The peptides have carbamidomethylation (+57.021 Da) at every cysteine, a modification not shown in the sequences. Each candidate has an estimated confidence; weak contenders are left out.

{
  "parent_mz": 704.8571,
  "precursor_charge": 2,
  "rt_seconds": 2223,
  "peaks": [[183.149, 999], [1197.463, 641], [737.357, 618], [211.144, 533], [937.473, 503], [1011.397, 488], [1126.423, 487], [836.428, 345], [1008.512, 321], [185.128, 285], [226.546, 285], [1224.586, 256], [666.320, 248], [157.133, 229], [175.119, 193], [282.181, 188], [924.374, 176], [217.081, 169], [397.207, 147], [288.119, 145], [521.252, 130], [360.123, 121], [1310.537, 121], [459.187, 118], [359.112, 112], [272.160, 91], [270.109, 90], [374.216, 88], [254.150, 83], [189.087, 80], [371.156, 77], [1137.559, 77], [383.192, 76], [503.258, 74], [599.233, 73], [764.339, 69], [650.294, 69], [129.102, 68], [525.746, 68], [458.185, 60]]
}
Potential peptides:
1) LASEATVAYEQAR (very strong, 99%)
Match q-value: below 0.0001
Neutral mass: 1407.700 Da
Stretches of unproven order: L1-A2, Q11-A12
Labelled peaks: 157.133 is a2; 175.119 is y1; 185.128 is b2; 254.150 is b3-H2O; 270.109 is int. ASE-H2O; 272.160 is b3; 288.119 is int. ASE; 374.216 is y3; 383.192 is b4-H2O; 503.258 is y4; 666.320 is y5; 737.357 is y6; 836.428 is y7; 937.473 is y8; 1008.512 is y9; 1137.559 is y10; 1224.586 is y11

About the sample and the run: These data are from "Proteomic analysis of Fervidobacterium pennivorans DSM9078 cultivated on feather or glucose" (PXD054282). Organism(s): Fervidobacterium pennivorans DSM 9078. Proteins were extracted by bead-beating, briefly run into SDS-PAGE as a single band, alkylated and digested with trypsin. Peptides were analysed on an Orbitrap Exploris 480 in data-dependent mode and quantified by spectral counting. Recorded for this sample: strain: DSM 9078; genome: CP003260. The enzyme used for digestion was trypsin. Recorded on Orbitrap Exploris 480.